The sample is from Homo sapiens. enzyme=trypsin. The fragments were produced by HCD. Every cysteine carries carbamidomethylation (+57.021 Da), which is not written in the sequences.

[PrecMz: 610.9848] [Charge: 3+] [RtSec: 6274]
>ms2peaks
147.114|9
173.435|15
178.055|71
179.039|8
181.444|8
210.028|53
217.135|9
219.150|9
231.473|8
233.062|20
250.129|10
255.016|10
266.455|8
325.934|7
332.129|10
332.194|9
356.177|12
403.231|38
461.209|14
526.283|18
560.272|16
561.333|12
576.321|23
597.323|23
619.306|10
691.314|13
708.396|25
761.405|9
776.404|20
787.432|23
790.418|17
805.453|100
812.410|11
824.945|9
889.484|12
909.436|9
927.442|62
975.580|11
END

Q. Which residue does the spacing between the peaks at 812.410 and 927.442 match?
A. It works out to 115.032, which fits aspartate (D) (residue mass 115.027).

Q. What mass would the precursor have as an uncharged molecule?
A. In daltons, 1829.933, from (m/z − 1.00728) × 3.

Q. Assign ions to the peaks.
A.
y1 +K	147.114
y5	561.333
y6 +F	708.396
y7 +P	805.453
y7 2+	403.231
b3 +AFH	356.177
b5 +GL	526.283
b6 +A	597.323
b9 +GGT	812.410
b10 +D	927.442
y7-H2O	787.432
b10-H2O	909.436
int PFSE	461.209

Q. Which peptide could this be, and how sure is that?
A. AFHGLAGGTDVPFSEVVK (0.99)

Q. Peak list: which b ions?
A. b3, b5, b6, b9 and b10.